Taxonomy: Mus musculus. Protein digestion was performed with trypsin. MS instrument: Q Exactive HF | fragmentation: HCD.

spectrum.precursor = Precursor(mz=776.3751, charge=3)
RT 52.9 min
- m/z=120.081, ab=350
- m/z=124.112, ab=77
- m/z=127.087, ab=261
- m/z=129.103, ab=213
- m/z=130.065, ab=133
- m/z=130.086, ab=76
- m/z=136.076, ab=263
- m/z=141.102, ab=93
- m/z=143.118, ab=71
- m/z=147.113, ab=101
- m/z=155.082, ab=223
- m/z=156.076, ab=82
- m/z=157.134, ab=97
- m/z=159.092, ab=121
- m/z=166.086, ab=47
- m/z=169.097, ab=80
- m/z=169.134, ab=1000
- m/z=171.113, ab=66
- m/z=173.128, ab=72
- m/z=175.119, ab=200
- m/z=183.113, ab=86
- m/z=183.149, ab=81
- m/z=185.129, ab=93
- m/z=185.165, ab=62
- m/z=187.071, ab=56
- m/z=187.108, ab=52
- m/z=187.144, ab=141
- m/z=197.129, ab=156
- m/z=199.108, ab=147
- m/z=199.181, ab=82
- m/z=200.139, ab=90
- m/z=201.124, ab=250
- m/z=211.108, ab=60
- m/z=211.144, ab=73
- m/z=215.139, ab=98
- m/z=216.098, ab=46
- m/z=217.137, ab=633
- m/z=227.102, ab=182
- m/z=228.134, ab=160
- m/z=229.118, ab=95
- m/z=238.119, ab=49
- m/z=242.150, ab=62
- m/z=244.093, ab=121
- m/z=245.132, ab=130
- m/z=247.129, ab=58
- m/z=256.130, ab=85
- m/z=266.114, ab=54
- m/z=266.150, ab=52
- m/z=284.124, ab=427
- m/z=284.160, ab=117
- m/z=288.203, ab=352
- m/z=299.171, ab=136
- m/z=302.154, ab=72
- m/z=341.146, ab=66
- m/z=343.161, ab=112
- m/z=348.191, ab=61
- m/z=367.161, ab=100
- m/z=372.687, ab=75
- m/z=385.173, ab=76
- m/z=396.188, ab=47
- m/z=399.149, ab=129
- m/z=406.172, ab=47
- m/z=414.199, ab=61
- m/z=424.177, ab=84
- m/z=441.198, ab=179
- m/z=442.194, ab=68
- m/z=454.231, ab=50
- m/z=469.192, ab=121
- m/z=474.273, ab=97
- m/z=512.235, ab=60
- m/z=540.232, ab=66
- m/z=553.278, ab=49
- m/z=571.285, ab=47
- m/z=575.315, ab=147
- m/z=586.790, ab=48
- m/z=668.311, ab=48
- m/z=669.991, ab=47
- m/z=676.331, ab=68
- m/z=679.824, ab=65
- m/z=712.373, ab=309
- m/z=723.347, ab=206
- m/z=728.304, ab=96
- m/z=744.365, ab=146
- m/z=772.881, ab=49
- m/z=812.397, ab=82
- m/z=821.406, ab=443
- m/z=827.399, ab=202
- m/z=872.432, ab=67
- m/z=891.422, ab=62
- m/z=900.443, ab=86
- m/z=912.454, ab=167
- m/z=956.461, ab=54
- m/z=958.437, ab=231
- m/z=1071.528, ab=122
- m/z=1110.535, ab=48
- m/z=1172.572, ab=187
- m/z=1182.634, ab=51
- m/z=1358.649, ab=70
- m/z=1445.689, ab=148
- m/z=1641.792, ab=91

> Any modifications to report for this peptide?
No modifications to list.

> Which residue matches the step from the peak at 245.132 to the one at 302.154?
The separation is 57.022, consistent with glycine (G) at residue mass 57.021.

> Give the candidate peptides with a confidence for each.
IMGPEGTPVSWTLMDHTGELR 0.99

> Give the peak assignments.
Imm-W at 159.092, y1 at 175.119, a2 at 217.137, internal GTP-H2O at 238.119, b2 at 245.132, internal GTP at 256.130, internal GPE-H2O at 266.114, internal PVS-H2O at 266.150, internal GPE at 284.124, internal PVS at 284.160, y2 at 288.203, b3 at 302.154, internal GPEG at 341.146, internal PEGT at 385.173, y7++ at 414.199, y4 at 474.273, internal PVSWT at 571.285, y5 at 575.315, y10++ at 586.790, b7-H2O at 668.311, y11++ at 679.824, y6 at 712.373, y12++ at 723.347, y13++ at 772.881, y14-H2O++ at 812.397, y14++ at 821.406, y7 at 827.399, y16++ at 900.443, y8 at 958.437, y9 at 1071.528, y10 at 1172.572, y11 at 1358.649, y12 at 1445.689, y14 at 1641.792

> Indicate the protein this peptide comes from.
Glycine N-acyltransferase-like protein Keg1 (Keg1, Q9DCY0), residues 208 to 228.

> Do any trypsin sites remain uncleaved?
Missed sites: 0.

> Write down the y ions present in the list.
y1, y2, y4, y5, y6, y7, y8, y9, y10, y11, y12, y13, y14 and y16.